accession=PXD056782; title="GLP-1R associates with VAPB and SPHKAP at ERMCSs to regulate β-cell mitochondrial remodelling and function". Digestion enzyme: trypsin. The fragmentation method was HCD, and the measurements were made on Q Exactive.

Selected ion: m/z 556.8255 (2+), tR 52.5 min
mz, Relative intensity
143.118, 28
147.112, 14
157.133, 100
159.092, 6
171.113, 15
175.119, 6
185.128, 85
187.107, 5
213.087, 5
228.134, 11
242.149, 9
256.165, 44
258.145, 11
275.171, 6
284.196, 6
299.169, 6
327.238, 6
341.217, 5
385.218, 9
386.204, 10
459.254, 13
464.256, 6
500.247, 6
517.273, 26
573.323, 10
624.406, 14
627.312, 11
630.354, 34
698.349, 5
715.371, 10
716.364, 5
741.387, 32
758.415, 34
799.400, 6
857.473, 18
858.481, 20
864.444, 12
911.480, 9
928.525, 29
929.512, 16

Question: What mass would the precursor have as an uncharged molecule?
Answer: By the relation M = (m/z − 1.00728) × 2, M is 1111.636 Da.

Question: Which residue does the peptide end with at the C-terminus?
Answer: Lysine, K.

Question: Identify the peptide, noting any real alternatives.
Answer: ALAVQLNQQK
Match confidence: firm

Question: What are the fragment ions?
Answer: 147.112 y1 +K, 275.171 y2 +Q, 517.273 y4 +NQ, 630.354 y5 +L, 758.415 y6 +Q, 857.473 y7 +V, 928.525 y8 +A, 185.128 b2 +AL, 256.165 b3 +A, 258.145 y2-17, 385.218 y3-18, 386.204 y3-17, 500.247 y4-17, 741.387 y6-17, 157.133 a2, 143.118 internal AV-28, 171.113 internal AV, 228.134 internal VQ, 242.149 internal QL, 284.196 internal LAV, 299.169 internal AVQ, 341.217 internal VQL

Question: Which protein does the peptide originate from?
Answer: Dystonin (Dst, A0A8I5ZQD4), residues 1503 to 1512.

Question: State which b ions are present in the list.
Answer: b2 and b3.

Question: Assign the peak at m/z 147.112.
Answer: Ion: y1. m/z: 147.112. Corresponds to the last residue (K), charge 1+.